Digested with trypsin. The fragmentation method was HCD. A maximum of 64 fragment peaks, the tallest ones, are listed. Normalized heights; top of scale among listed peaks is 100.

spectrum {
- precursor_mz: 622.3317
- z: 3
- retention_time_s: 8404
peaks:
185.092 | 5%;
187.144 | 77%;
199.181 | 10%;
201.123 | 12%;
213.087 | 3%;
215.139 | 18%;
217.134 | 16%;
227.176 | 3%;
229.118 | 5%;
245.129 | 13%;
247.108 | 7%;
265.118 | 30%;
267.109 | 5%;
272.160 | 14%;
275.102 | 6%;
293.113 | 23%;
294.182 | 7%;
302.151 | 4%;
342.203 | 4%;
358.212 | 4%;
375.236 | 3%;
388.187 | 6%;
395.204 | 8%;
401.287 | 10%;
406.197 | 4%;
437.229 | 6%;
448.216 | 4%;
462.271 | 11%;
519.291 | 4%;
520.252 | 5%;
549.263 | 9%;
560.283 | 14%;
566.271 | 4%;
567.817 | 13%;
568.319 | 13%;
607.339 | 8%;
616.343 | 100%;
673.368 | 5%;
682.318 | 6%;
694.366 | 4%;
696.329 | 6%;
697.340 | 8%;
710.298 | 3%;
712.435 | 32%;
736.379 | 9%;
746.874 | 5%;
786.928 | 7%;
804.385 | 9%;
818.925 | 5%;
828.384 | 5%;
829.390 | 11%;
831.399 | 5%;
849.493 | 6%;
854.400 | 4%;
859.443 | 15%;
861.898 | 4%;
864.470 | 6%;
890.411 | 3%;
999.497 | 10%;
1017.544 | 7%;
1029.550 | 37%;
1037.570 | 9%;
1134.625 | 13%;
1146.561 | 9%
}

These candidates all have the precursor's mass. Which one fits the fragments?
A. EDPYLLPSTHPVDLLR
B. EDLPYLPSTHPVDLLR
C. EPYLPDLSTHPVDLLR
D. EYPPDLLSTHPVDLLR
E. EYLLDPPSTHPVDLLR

Pick E, EYLLDPPSTHPVDLLR.

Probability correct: 99%
Ions assigned:
401.29	y(3)+
712.44	y(6)+
849.49	y(7)+
1037.57	y(9)+
1134.63	y(10)+
567.82	y(10)++
616.34	y(11)++
293.11	b(2)+
406.20	b(3)+
607.34	y(11)-H2O++
275.10	b(2)-H2O+
388.19	b(3)-H2O+
265.12	a(2)+
342.20	int(LLD)
520.25	int(PPSTH)
568.32	y(10)++ isotope